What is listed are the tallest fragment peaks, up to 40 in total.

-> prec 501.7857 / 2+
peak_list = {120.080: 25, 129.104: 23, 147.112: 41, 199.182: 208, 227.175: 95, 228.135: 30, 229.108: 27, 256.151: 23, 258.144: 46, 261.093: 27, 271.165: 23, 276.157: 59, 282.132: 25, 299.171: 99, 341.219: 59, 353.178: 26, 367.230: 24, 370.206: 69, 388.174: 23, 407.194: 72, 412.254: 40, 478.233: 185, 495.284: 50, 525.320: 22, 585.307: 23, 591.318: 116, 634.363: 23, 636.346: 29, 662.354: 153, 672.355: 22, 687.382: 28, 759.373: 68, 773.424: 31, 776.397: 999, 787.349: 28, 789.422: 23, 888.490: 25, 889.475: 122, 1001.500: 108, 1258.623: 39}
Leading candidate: LINAIAMEK
Match probability: 99%
Precursor mass error: -1.1 ppm
Share of listed intensity explained: 79%
Cleavages seen: 8 of 8
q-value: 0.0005
Order not shown by the fragments: none
Fragment assignments:
  147.11 y1
  276.16 y2
  407.19 y3
  478.23 y4
  591.32 y5
  662.35 y6
  776.40 y7
  889.48 y8
  227.18 b2
  341.22 b3
  412.25 b4
  129.10 y1-H2O
  258.14 y2-H2O
  759.37 y7-NH3
  199.18 a2
  228.14 internal IN
  299.17 internal INA
  370.21 internal NAIA

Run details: Digestion was done with trypsin. Instrument | TripleTOF 5600.